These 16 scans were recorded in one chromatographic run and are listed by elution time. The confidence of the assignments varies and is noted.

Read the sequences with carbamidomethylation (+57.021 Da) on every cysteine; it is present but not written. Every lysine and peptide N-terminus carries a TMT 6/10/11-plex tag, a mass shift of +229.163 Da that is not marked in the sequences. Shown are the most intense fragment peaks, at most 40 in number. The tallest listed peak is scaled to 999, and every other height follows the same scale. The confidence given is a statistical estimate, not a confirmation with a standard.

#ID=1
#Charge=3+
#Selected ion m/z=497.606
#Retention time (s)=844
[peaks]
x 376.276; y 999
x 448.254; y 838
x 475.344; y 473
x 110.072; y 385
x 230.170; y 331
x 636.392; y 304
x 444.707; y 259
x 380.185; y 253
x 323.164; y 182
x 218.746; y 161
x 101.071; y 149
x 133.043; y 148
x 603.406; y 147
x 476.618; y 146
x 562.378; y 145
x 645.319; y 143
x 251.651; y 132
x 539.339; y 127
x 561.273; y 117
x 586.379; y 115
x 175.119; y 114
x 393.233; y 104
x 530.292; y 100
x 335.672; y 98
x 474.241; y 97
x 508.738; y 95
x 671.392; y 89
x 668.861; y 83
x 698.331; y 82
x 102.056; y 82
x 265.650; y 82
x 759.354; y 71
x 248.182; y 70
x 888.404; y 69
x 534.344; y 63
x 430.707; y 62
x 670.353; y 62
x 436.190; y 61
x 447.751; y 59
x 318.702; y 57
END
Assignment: YHDNEQVK
Est. probability: 99%
Bonds covered: 7 of 7 | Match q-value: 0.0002
Labelled peaks:
  101.071 imm Q
  102.056 imm E
  110.072 imm H
  230.170 intact tag
  265.650 b2²⁺
  323.164 b3²⁺
  376.276 y1
  380.185 b4²⁺
  393.233 b1
  436.190 b5-NH3²⁺
  444.707 b5²⁺
  475.344 y2
  508.738 b6²⁺
  530.292 b2
  586.379 y3-NH3
  603.406 y3
  645.319 b3
  888.404 b5

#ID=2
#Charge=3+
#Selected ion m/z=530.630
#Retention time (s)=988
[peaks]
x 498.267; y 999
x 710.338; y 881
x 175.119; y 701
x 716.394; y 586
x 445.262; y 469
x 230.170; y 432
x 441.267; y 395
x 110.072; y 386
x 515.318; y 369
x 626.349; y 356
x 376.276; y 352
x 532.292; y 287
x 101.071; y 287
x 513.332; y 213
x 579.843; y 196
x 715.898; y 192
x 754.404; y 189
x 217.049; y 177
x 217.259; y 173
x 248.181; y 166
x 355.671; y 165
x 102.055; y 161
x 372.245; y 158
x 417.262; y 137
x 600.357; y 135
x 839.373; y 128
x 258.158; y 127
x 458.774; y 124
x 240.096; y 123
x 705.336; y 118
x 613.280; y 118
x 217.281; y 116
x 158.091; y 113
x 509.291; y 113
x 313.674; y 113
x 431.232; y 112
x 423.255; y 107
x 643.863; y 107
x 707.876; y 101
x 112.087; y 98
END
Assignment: QM[Oxidation]AELATSHK
Est. probability: 90%
Bonds covered: 4 of 9 | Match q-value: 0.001
Labelled peaks:
  101.071 imm Q
  102.055 imm E
  110.072 imm H
  230.170 intact tag
  376.276 y1
  513.332 y2
  600.357 y3
  705.336 b4
Likely co-fragmented peptide: GPGGQQEPDWHR, charge 3, m/z 531.60; its peaks: y1 175.119, b3 441.267, y4 613.280, b5 626.349, y5 710.338, b6 754.404

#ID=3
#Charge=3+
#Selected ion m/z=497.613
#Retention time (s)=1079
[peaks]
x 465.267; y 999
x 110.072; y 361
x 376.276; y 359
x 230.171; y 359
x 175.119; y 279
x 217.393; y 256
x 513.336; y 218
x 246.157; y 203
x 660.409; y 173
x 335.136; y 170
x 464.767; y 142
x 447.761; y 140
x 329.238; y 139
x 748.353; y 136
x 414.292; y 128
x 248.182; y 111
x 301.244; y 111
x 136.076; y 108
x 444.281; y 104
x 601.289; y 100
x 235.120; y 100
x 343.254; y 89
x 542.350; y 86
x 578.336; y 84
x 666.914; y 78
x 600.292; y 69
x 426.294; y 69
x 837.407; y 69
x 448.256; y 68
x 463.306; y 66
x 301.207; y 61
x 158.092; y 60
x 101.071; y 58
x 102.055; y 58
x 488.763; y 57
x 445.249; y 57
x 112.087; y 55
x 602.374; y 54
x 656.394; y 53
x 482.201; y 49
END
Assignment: ALQNQEDSK
Est. probability: 90%
Bonds covered: 7 of 8 | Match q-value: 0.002
Labelled peaks:
  101.071 imm Q
  102.055 imm E
  230.171 intact tag
  301.207 b1
  376.276 y1
  414.292 b2
  463.306 y2
  542.350 b3
  578.336 y3
  656.394 b4

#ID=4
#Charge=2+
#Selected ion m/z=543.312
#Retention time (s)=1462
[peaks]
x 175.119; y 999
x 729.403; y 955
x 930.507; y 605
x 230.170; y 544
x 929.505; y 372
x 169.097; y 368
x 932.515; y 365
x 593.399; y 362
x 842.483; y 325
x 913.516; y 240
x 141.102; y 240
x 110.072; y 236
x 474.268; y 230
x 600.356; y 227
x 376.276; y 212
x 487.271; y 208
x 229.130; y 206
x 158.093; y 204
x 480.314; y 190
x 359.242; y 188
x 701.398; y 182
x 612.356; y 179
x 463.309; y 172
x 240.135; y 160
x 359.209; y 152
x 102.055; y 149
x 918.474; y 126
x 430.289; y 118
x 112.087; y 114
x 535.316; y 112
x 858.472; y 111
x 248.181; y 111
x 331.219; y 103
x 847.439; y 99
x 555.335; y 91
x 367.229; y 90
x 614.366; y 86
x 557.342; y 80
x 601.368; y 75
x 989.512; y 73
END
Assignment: VAPDLGER
Est. probability: 90%
Bonds covered: 2 of 7 | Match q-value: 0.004
Labelled peaks:
  102.055 imm E
  112.087 imm R-NH3
  158.093 y1-NH3
  175.119 y1
  230.170 intact tag
  474.268 y4
  612.356 b4

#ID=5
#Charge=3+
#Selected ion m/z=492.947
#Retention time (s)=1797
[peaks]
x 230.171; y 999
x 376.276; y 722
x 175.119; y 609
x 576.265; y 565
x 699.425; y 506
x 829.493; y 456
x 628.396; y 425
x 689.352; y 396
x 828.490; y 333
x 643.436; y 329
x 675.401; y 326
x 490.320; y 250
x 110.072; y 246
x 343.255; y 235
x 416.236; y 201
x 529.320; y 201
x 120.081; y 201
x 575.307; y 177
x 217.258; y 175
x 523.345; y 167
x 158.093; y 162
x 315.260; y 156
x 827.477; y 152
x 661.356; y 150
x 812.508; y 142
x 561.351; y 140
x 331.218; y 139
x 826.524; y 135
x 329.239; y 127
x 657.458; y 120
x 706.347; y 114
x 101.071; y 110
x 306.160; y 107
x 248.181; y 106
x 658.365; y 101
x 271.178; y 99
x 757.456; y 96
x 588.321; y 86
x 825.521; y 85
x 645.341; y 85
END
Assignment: ADCIINANK
Est. probability: 99%
Bonds covered: 7 of 8 | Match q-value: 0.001
Labelled peaks:
  230.171 intact tag
  376.276 y1
  416.236 b2
  490.320 y2
  561.351 y3
  576.265 b3
  658.365 y4-NH3
  661.356 a4
  675.401 y4
  689.352 b4

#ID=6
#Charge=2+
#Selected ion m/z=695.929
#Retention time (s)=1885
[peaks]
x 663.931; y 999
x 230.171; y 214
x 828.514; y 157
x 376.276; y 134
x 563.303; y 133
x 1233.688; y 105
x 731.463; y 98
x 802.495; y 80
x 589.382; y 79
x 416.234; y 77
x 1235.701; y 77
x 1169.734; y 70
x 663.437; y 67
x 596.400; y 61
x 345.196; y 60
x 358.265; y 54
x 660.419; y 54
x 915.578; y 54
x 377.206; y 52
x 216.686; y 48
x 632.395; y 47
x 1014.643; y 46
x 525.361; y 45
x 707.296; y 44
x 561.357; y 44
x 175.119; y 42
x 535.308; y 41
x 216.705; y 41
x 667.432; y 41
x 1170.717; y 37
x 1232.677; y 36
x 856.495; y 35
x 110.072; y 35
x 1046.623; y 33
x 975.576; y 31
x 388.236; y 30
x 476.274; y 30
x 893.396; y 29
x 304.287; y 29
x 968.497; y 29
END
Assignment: M[Oxidation]VLAAAGGVK
Est. probability: 99%
Bonds covered: 7 of 9 | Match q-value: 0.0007
Labelled peaks:
  230.171 intact tag
  358.265 y1-H2O
  376.276 y1
  377.206 b1
  476.274 b2
  525.361 b3-CH4SO
  561.357 a3
  589.382 y4
  660.419 y5
  667.432 b5-CH4SO
  731.463 y6
  802.495 y7
  915.578 y8
  1014.643 y9

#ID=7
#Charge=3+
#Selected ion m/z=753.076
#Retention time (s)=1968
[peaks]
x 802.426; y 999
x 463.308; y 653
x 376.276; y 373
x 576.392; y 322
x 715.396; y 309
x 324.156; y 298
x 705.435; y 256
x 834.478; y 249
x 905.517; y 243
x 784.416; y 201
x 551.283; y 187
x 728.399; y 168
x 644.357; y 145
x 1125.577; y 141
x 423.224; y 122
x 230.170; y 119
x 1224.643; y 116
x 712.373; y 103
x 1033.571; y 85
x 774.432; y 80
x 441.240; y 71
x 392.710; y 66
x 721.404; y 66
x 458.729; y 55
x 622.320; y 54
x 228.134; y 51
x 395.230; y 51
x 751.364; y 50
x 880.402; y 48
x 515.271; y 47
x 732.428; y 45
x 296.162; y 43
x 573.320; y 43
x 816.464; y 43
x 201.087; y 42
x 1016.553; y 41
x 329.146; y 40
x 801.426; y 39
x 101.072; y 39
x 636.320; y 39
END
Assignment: TQGGAASPPEVQAEELSK
Est. probability: 99%
Bonds covered: 12 of 17 | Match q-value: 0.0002
Labelled peaks:
  101.072 imm Q
  201.087 internal AE
  228.134 internal VQ
  230.170 intact tag
  324.156 internal PPE
  329.146 internal QAE
  376.276 y1
  423.224 internal PPEV
  463.308 y2
  551.283 internal PPEVQ
  573.320 b4
  576.392 y3
  622.320 internal PPEVQA
  644.357 b5
  705.435 y4
  715.396 b6
  728.399 y11²⁺
  774.432 a7
  784.416 b7-H2O
  802.426 b7
  816.464 y5-H2O
  834.478 y5
  905.517 y6
  1016.553 y7-NH3
  1033.571 y7
  1125.577 b10
  1224.643 b11

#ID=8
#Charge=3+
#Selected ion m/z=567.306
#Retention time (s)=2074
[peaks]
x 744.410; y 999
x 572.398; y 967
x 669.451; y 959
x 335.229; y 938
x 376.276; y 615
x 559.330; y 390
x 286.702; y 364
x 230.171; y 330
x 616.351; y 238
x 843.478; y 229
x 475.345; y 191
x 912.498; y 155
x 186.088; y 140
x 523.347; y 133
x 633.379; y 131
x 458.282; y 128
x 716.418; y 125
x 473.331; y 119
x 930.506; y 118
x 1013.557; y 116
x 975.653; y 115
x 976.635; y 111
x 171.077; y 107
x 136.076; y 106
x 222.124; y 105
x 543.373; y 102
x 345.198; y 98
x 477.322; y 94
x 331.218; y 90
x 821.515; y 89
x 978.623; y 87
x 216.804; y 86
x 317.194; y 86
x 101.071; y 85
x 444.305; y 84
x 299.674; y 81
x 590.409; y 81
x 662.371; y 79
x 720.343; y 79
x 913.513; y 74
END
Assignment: DM[Oxidation]VEVETQFK
Est. probability: 90%
Bonds covered: 4 of 9 | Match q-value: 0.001
Labelled peaks:
  101.071 imm Q
  230.171 intact tag
  345.198 b1
  376.276 y1
  523.347 y2
  720.343 b4
Likely co-fragmented peptide: DLTGQVSTPPVK, charge 3, m/z 567.34; its peaks: b2 458.282, y2 475.345, b3 559.330, y3 572.398, b4 616.351, y4 669.451, b5 744.410, b6 843.478, b7 930.506

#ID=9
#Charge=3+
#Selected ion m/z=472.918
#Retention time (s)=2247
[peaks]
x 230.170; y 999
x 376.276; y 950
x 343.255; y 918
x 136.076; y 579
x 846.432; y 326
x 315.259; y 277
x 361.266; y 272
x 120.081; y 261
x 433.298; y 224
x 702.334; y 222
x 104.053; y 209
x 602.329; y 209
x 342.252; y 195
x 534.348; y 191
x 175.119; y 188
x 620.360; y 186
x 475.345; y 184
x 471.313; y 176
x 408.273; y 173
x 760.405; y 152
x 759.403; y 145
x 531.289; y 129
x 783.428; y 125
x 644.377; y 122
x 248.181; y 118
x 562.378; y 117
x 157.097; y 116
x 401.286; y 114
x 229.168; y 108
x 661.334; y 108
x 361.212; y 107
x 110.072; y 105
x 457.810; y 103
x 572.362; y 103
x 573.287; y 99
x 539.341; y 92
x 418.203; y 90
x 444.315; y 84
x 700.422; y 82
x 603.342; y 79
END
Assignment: MPDELALENR
Est. probability: 90%
Bonds covered: 7 of 9 | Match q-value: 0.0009
Labelled peaks:
  104.053 imm M
  175.119 y1
  230.170 intact tag
  361.212 b1
  418.203 y3
  531.289 y4
  573.287 b3
  602.329 y5
  702.334 b4

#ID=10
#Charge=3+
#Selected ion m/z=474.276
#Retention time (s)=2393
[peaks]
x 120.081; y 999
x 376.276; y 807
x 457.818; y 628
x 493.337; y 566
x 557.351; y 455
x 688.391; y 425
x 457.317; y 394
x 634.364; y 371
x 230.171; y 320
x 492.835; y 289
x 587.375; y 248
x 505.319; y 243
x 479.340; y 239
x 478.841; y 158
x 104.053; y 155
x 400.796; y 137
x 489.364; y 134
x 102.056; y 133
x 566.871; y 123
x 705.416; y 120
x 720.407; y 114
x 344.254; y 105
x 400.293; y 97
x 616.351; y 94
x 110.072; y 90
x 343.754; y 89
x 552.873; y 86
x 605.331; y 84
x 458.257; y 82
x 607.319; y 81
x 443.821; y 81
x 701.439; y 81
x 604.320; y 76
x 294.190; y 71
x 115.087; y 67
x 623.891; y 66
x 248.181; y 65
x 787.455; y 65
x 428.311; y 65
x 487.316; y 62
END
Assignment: VVEMVEEK
Est. probability: 99%
Bonds covered: 6 of 7 | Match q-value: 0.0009
Labelled peaks:
  102.056 imm E
  104.053 imm M
  230.171 intact tag
  376.276 y1
  428.311 b2
  505.319 y2
  557.351 b3
  616.351 y3-H2O
  634.364 y3
  688.391 b4
  787.455 b5

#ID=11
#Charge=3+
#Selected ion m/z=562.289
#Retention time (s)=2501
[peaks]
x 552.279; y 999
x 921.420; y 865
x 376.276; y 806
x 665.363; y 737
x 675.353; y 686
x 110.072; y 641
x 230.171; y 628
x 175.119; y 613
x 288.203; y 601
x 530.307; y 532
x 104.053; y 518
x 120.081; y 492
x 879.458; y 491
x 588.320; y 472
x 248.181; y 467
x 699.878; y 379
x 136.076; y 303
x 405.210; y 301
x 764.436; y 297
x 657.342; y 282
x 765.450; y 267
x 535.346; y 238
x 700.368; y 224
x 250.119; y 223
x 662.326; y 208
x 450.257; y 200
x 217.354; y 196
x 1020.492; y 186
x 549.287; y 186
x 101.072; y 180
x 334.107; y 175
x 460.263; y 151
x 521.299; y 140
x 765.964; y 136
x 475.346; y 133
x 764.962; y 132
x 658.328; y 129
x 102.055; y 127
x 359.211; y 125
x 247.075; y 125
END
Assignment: ETQSMDVIFTER
Est. probability: 99%
Bonds covered: 10 of 11 | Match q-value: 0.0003
Labelled peaks:
  101.072 imm Q
  102.055 imm E
  104.053 imm M
  120.081 imm F
  175.119 y1
  230.171 intact tag
  247.075 internal MD
  334.107 internal SMD
  359.211 b1
  405.210 y3
  460.263 b2
  552.279 y4
  588.320 b3
  657.342 b4-H2O
  658.328 b4-NH3
  665.363 y5
  675.353 b4
  764.436 y6
  879.458 y7
  921.420 b6
  1020.492 b7

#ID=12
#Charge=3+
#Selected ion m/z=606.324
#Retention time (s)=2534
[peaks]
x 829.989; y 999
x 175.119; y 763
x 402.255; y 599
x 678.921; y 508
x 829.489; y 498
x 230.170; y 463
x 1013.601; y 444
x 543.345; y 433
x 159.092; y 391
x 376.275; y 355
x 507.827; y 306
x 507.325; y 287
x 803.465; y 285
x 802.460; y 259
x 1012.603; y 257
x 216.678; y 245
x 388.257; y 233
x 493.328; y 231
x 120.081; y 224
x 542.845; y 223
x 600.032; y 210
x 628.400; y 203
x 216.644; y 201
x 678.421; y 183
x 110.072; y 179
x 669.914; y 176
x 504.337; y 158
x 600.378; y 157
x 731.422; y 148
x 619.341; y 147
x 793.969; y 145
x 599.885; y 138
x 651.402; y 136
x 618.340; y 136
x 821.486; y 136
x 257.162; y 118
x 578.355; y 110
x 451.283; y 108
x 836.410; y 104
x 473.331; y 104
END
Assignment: VPYCSVACFQK
Est. probability: 90%
Bonds covered: 4 of 10 | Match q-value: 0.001
Labelled peaks:
  120.081 imm F
  230.170 intact tag
  376.275 y1
  504.337 y2
  651.402 y3
  836.410 b5

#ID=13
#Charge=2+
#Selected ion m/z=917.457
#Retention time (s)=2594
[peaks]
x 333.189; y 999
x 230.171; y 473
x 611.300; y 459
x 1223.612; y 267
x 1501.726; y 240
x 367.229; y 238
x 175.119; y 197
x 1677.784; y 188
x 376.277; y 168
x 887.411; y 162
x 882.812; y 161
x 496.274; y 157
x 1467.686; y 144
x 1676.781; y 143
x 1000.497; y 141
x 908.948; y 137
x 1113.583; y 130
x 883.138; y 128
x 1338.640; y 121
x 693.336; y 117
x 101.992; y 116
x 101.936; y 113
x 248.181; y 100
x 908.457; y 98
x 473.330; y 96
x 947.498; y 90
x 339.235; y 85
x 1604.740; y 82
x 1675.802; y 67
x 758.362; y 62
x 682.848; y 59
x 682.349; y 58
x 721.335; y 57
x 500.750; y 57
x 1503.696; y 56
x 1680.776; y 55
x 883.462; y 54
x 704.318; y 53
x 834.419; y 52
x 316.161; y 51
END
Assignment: HEDFELLCLDGTR
Est. probability: 99%
Bonds covered: 9 of 12 | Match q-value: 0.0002
Labelled peaks:
  175.119 y1
  230.171 intact tag
  316.161 y3-NH3
  333.189 y3
  339.235 a1
  367.229 b1
  496.274 b2
  500.750 b6²⁺
  611.300 b3
  721.335 y6
  758.362 b4
  834.419 y7
  887.411 b5
  908.457 parent-H2O²⁺
  908.948 parent-NH3²⁺
  947.498 y8
  1000.497 b6
  1113.583 b7
  1223.612 y10
  1338.640 y11
  1467.686 y12
  1501.726 b10

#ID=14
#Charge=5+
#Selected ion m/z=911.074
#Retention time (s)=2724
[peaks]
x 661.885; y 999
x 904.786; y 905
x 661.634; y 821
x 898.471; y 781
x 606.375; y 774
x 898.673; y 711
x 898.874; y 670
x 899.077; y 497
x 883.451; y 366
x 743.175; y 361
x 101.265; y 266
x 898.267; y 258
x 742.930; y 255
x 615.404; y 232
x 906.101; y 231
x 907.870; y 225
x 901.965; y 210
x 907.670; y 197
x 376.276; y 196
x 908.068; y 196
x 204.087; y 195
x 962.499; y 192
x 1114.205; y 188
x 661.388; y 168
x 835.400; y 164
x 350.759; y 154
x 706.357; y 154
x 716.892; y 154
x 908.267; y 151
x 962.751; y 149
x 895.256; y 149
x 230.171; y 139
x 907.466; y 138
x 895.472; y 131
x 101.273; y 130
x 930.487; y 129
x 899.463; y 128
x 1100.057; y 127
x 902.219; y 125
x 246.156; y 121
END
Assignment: LKPGEIDPNPETKPARPDPIDM[Oxidation]DEDELEMLSEAR
Est. probability: 60%
Labelled peaks:
  230.171 intact tag
  246.156 y2
  350.759 b2²⁺
  606.375 b7²⁺
  706.357 y6
  835.400 y7
  898.267 parent-CH4SO⁵⁺
  898.471 parent-CH4SO⁵⁺ isotope
  898.673 parent-CH4SO⁵⁺ 2nd isotope
  898.874 parent-CH4SO⁵⁺ 3rd isotope
  907.466 parent-H2O⁵⁺
  907.670 parent-NH3⁵⁺
  907.870 parent-NH3⁵⁺ isotope
  908.068 parent-NH3⁵⁺ 2nd isotope
  908.267 parent-NH3⁵⁺ 3rd isotope
  1114.205 y27³⁺

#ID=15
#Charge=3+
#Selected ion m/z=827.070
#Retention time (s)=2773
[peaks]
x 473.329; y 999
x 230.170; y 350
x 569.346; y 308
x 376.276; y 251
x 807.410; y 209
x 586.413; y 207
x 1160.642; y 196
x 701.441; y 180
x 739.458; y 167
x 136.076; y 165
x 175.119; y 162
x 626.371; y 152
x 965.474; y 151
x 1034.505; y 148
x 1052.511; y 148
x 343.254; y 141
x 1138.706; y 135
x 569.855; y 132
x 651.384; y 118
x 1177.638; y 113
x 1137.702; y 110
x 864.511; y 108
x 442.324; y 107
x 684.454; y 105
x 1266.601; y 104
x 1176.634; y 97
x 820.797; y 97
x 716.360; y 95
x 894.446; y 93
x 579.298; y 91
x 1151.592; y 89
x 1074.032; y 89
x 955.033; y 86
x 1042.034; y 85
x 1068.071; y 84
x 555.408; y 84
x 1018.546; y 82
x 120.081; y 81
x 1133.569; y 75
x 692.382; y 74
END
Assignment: FSDLDSASVDSDM[Oxidation]YDLPK
Est. probability: 99%
Bonds covered: 12 of 17 | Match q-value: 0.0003
Labelled peaks:
  120.081 imm F
  136.076 imm Y
  230.170 intact tag
  376.276 y1
  473.329 y2
  579.298 b3
  586.413 y3
  692.382 b4
  701.441 y4
  807.410 b5
  864.511 y5
  894.446 b6
  965.474 b7
  1034.505 b8-H2O
  1052.511 b8
  1133.569 b9-H2O
  1266.601 b10
Likely co-fragmented peptide: LVIEFSEEYPNKPPTVR, charge 3, m/z 826.13; its peaks: y1 175.119, b2 442.324, b3 555.408, b4 684.454, y8 1137.702, b8 1176.634

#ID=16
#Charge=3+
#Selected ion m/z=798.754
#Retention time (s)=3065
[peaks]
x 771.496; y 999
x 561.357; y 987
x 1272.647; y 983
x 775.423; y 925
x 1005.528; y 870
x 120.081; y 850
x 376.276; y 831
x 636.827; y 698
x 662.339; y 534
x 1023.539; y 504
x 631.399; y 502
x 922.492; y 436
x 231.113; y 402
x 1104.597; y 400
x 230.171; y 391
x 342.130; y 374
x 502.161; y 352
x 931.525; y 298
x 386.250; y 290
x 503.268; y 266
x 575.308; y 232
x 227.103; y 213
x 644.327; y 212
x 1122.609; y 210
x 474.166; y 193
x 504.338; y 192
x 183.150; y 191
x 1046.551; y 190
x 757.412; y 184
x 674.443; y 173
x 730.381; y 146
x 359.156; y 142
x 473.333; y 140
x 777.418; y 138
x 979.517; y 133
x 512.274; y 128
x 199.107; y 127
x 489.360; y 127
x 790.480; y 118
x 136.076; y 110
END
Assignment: DVMSLFTVPEDCPIGQK
Est. probability: 99%
Bonds covered: 13 of 16 | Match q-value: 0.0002
Labelled peaks:
  120.081 imm F
  199.107 internal PE-CO
  227.103 internal PE
  230.171 intact tag
  342.130 internal PED
  376.276 y1
  386.250 y5²⁺
  502.161 internal PEDC
  504.338 y2
  561.357 y3
  575.308 b3
  636.827 y9²⁺
  644.327 b4-H2O
  662.339 b4
  674.443 y4
  757.412 b5-H2O
  771.496 y5
  775.423 b5
  922.492 b6
  931.525 y6
  1005.528 b7-H2O
  1023.539 b7
  1046.551 y7
  1104.597 b8-H2O
  1122.609 b8
  1272.647 y9

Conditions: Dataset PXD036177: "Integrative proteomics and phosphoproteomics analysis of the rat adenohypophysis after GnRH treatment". The sample was taken from Rattus norvegicus. Conditions of this sample: material: adenohypophysis; multiplexed conditions: negative control and GnRH (gonadorelin) treated. The peptides come from proteins digested with trypsin. MS instrument: Q Exactive HF | fragmentation: HCD.